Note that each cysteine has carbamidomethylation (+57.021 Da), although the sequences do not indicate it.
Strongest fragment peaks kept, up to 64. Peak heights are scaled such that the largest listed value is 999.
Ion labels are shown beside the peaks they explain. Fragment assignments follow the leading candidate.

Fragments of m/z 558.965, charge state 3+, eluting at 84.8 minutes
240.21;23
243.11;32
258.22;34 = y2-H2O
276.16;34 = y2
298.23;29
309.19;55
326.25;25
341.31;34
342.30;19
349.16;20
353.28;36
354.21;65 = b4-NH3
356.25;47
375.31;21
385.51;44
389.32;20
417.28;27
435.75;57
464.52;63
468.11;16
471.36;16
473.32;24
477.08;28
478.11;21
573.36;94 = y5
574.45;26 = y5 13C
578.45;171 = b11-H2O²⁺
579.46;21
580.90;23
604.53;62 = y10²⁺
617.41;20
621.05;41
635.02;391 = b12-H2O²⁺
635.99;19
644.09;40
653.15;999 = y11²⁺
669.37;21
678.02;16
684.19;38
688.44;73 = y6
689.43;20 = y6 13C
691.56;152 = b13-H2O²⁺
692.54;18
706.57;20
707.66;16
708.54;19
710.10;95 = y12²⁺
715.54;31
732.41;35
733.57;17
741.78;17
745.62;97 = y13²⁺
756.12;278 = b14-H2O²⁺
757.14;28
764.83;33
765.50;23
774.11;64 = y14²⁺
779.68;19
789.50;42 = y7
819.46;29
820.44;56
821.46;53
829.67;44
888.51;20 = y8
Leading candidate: QGANPYRVTDALIEK - 99%
Calculated mass: 1673.8737 Da; Precursor neutral mass: 1673.873 Da

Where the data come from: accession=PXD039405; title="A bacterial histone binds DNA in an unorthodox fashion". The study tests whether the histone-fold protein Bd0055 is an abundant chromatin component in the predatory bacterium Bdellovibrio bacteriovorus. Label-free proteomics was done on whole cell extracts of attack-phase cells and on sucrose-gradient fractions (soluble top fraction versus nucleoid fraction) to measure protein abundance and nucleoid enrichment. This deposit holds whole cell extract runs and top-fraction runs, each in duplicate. The sample: organism: Bdellovibrio bacteriovorus; material: cells; extract: sucrose gradient top fraction (soluble cytosolic proteins); method: LTQ Orbitrap Velos, CID, 120 min stepped gradient. Digest: trypsin. Fragmentation type: CID. Fragment m/z values are accurate only to about 0.5.